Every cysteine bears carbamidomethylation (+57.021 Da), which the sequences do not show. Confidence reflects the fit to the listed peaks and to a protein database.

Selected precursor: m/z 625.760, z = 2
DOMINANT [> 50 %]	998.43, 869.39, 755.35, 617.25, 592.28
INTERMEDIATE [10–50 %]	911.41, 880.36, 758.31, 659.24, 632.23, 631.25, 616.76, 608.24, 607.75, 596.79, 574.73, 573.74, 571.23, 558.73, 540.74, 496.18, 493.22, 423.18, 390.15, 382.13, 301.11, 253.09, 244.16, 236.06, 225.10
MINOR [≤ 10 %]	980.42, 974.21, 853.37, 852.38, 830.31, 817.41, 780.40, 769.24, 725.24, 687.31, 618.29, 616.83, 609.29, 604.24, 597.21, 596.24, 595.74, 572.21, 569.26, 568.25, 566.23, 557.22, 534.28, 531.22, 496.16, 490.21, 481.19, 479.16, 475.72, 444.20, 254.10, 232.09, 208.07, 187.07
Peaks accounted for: 998.43 -> y8+, 869.39 -> y7+, 592.28 -> y5+, 755.35 -> y6+, 617.25 -> parent-NH3++, 253.09 -> b2+, 616.76 -> parent-H2O++, 382.13 -> b3+, 496.18 -> b4+, 659.24 -> b5+, 631.25 -> a5+, 758.31 -> b6+, 225.10 -> a2+, 493.22 -> y4+, 980.42 -> y8-H2O+, 568.25 -> y9++
Putative peptide: DHENYVACSR
Reliability: 0.99
Other candidates: -
PTMs: only the fixed ones
Molecular formula: C50H75N17O19S
Monoisotopic mass: 1249.5146 Da
Share of listed intensity explained: 57%
Backbone bonds with an ion: 6 of 9
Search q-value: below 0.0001
Residues the ladder does not order: A7-R10

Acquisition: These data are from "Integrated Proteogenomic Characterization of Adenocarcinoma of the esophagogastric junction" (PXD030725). The specimen is from Homo sapiens. Sample conditions: material: esophagogastric junction tissue. Proteolysis was carried out with trypsin. Spectrometer: autoflex.